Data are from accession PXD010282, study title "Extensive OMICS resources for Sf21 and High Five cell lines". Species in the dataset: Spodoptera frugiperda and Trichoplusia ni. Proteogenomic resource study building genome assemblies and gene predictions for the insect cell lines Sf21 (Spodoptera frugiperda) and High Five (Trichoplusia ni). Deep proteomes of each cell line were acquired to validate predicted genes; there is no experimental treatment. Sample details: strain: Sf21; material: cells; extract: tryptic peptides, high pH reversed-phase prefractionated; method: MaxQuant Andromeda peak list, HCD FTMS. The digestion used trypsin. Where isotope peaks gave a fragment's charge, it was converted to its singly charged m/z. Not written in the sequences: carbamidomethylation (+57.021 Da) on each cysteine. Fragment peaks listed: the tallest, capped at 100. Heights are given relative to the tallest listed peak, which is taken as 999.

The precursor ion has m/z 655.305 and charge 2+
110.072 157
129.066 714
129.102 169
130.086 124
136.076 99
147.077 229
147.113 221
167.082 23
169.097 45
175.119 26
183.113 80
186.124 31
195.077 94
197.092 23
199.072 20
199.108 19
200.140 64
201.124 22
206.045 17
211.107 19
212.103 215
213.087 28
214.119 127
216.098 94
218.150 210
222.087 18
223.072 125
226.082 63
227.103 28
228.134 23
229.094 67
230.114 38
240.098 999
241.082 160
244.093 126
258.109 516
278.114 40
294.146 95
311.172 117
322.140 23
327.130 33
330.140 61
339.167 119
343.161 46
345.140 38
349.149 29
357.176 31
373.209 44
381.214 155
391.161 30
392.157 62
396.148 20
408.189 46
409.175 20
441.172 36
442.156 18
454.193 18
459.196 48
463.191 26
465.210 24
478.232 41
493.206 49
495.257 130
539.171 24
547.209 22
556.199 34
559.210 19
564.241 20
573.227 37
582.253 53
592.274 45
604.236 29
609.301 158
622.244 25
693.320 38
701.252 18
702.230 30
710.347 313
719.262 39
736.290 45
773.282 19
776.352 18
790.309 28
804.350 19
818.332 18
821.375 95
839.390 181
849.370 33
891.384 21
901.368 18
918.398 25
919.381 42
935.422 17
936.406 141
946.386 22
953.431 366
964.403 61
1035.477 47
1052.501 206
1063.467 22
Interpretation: EQVNETNNYAK - 0.99
Modifications: none
Calculated monoisotopic mass: 1308.5946 Da
Share of listed intensity explained: 65%
Neutral mass: 1308.595 Da
Assigned peaks:
- y1-H2O, 129.102
- y1-NH3, 130.086
- imm(Y), 136.076
- y1, 147.113
- int VN-CO, 186.124
- y2-H2O, 200.140
- y2-NH3, 201.124
- int VN, 214.119
- int TN, 216.098
- y2, 218.150
- int NE-H2O, 226.082
- int QV, 228.134
- int NN, 229.094
- a2, 230.114
- b2-H2O, 240.098
- b2-NH3, 241.082
- int NE, 244.093
- b2, 258.109
- int NY, 278.114
- int NET-H2O, 327.130
- int TNN, 330.140
- b3-H2O, 339.167
- int VNE, 343.161
- int NET, 345.140
- int NYA, 349.149
- b3, 357.176
- y3, 381.214
- int NNY, 392.157
- b4-NH3, 454.193
- int NNYA, 463.191
- y4-NH3, 478.232
- int TNNY, 493.206
- y4, 495.257
- b5-H2O, 582.253
- y5-NH3, 592.274
- y5, 609.301
- y6-NH3, 693.320
- y6, 710.347
- y7-H2O, 821.375
- y7, 839.390
- y8-H2O, 935.422
- y8-NH3, 936.406
- y8, 953.431
- y9-NH3, 1035.477
- y9, 1052.501